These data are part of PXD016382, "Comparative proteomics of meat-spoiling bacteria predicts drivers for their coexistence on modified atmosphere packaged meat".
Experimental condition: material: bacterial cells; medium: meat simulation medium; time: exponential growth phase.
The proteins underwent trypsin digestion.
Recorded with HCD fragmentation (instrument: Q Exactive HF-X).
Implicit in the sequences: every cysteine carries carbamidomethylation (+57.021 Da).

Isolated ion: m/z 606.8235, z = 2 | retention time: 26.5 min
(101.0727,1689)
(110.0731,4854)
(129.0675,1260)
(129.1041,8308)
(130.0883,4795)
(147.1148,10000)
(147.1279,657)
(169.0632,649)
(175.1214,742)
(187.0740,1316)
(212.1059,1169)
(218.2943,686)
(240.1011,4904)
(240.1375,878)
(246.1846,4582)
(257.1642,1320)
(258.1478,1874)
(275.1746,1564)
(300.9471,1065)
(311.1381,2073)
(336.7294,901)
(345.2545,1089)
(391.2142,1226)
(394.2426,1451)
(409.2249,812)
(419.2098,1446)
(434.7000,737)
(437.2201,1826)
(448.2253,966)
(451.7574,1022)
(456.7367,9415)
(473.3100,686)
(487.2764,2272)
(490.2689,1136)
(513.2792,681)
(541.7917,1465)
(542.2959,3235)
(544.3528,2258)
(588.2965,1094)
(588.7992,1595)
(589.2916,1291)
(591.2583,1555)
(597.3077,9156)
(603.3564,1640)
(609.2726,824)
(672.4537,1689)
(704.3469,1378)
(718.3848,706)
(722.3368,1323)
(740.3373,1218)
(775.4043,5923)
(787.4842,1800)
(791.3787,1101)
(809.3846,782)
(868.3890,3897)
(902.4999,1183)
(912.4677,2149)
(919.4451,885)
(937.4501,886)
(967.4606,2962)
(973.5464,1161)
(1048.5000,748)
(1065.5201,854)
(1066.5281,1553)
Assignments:
y1	147.1148
y1-H2O	129.1041
b2	240.1011
y1-NH3	130.0883
y2	246.1846
b8	868.3890
y10-H2O^2+	542.2959
b9	967.4606
y9^2+	487.2764
y5	544.3528
b3	311.1381
y7	787.4842
imm Q	101.0727
y6	672.4537
b10	1066.5281
y7^2+	394.2426
b7	740.3373
y8	902.4999
a2	212.1059
y9	973.5464
y3	345.2545
y8^2+	451.7574
y6^2+	336.7294
b8^2+	434.7000
y4	473.3100
Likeliest peptide: (pyro)-QQADDKAQVVK (0.99)
Mods: cyclisation to pyroglutamate on the N-terminus; Precursor error: +14.7 ppm; Organism: Carnobacterium maltaromaticum; Order taken from the database: Q1-Q2